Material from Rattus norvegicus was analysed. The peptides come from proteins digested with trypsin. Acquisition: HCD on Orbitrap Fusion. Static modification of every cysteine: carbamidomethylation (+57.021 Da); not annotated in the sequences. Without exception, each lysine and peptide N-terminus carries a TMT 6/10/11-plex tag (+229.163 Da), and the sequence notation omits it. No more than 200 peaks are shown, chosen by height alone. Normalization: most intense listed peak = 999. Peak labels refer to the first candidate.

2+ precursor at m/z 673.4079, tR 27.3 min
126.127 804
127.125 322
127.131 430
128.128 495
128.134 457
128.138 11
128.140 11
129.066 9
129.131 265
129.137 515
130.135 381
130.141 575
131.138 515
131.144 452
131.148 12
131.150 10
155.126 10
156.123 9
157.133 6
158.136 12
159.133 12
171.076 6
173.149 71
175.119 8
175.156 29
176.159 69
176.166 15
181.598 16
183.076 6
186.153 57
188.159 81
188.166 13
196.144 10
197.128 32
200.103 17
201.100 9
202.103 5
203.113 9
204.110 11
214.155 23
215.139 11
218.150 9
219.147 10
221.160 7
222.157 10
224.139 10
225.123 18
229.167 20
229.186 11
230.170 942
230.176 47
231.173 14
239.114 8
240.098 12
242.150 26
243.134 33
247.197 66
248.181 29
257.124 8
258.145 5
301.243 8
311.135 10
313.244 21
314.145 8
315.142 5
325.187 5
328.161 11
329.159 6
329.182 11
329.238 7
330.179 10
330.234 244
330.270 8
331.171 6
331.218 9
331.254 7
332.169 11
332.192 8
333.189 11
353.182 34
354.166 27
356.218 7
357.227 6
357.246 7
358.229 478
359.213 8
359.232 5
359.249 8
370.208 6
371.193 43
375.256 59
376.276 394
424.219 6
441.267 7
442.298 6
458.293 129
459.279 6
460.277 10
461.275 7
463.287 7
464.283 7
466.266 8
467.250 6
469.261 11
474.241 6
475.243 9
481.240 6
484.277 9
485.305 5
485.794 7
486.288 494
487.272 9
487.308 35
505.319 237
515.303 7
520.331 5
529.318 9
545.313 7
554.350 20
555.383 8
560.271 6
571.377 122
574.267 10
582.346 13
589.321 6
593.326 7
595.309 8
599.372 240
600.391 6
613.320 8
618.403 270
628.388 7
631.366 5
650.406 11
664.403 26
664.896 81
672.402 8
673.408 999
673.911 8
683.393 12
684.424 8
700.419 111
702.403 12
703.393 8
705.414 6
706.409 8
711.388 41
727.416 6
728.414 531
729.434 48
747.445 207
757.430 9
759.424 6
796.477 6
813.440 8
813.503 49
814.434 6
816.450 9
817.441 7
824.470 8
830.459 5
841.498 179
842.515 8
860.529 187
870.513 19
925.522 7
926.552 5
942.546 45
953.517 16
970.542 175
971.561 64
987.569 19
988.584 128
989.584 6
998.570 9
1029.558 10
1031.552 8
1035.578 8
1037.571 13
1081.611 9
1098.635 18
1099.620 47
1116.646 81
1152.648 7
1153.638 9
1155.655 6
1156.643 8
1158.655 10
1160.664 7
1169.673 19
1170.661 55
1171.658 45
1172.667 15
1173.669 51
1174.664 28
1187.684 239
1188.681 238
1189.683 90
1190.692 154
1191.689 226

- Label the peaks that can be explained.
  376.276 -> y1, 505.319 -> y2, 618.403 -> y3, 747.445 -> y4, 860.529 -> y5, 988.584 -> y6, 358.229 -> b1, 486.288 -> b2, 599.372 -> b3, 728.414 -> b4, 841.498 -> b5, 970.542 -> b6, 359.249 -> y1-NH3, 487.308 -> y2-H2O, 600.391 -> y3-H2O, 729.434 -> y4-H2O, 842.515 -> y5-H2O, 971.561 -> y6-NH3, 485.794 -> y6-H2O++, 469.261 -> b2-NH3, 582.346 -> b3-NH3, 711.388 -> b4-NH3, 824.470 -> b5-NH3, 953.517 -> b6-NH3, 330.234 -> a1, 458.293 -> a2, 571.377 -> a3, 700.419 -> a4, 813.503 -> a5, 942.546 -> a6, 664.403 -> precursor-H2O++, 664.896 -> precursor-NH3++, 673.408 -> precursor++, 214.155 -> QL-CO internal, 215.139 -> LE-CO internal, 225.123 -> LE-H2O internal, 242.150 -> QL internal, 243.134 -> LE internal, 353.182 -> QLE-H2O internal, 356.218 -> LEL internal, 371.193 -> QLE internal, 484.277 -> QLEL internal, 230.170 -> cleaved tag, 126.127 -> reporter ion, 127.125 -> reporter ion, 127.131 -> reporter ion, 128.128 -> reporter ion, 128.134 -> reporter ion, 128.138 -> reporter ion, 128.140 -> reporter ion, 129.131 -> reporter ion, 129.137 -> reporter ion, 130.135 -> reporter ion, 130.141 -> reporter ion, 131.138 -> reporter ion, 131.144 -> reporter ion, 131.148 -> reporter ion, 131.150 -> reporter ion, 231.173 -> cleaved tag isotope, 359.232 -> b1 isotope, 673.911 -> precursor++ isotope, 989.584 -> y6 isotope

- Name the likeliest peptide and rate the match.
  * QQLELEK (99%)

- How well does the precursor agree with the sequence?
  Computed m/z 673.4082, giving -0.5 ppm error.